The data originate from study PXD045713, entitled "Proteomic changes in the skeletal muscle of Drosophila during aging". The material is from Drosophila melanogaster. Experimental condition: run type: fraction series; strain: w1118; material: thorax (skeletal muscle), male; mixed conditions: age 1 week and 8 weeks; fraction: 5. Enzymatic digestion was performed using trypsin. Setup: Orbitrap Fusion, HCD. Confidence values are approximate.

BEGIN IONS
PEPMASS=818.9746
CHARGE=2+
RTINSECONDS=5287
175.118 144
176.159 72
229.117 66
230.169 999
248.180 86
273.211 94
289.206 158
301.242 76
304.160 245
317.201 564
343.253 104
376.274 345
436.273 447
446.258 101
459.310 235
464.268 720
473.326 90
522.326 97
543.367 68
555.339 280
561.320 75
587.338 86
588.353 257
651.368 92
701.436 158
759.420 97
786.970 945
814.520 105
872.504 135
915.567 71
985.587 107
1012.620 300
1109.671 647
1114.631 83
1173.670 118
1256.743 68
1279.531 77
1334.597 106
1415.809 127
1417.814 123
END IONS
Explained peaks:
376.27  y1
1173.67  y8
587.34  y8^2
317.20  b1
464.27  b2
561.32  b3
759.42  b5
872.50  b6
985.59  b7
1114.63  b8
459.31  y2-64
588.35  y3-64
701.44  y4-64
814.52  y5-64
915.57  y6-64
1012.62  y7-64
1109.67  y8-64
555.34  y8-64^2
1256.74  y9-64
446.26  b2-18
289.21  a1
436.27  a2
786.97  p-64^2
522.33  internal-PPTLI
651.37  internal-PPTLIE
230.17  intact tag
Interpretation: (tmt)-SFPPTLIEM(ox)K(tmt) (confidence 99%)
Modified residues: a TMT 6/10/11-plex tag on the N-terminus, oxidation on M9 and a TMT 6/10/11-plex tag on K10
Elemental formula: C70[13C]8H127N13[15N]2O20S
Monoisotopic mass: 1635.9312 Da
Error: +2.1 ppm
Explained intensity: 83%
Backbone bonds with an ion: 8 of 9
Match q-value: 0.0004
Measured neutral mass: 1635.935 Da